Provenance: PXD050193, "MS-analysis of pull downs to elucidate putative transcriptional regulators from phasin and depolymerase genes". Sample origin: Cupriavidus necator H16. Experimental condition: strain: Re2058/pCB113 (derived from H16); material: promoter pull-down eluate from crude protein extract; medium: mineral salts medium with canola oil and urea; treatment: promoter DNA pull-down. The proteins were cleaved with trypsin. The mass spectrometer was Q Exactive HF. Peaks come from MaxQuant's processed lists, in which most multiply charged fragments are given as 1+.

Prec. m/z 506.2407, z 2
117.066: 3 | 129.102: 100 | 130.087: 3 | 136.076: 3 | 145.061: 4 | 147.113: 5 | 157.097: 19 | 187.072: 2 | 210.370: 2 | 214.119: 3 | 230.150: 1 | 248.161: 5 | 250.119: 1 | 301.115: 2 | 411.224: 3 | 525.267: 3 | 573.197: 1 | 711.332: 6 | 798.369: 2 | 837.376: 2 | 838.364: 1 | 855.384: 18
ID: GVGSGENYTK
Confidence: very strong, 99%
PTMs: none
Elemental formula: C42H66N12O17
Share of listed intensity explained: 98%
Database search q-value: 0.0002
Organism: Cupriavidus necator
Ion assignments: 147.11 -> y1; 248.16 -> y2; 411.22 -> y3; 525.27 -> y4; 711.33 -> y6; 798.37 -> y7; 855.38 -> y8; 157.10 -> b2; 214.12 -> b3; 130.09 -> y1-17; 230.15 -> y2-18; 837.38 -> y8-18; 838.36 -> y8-17; 129.10 -> a2; 117.07 -> internal GS-28; 145.06 -> internal GS; 187.07 -> internal GE; 301.12 -> internal GEN; 136.08 -> imm(Y)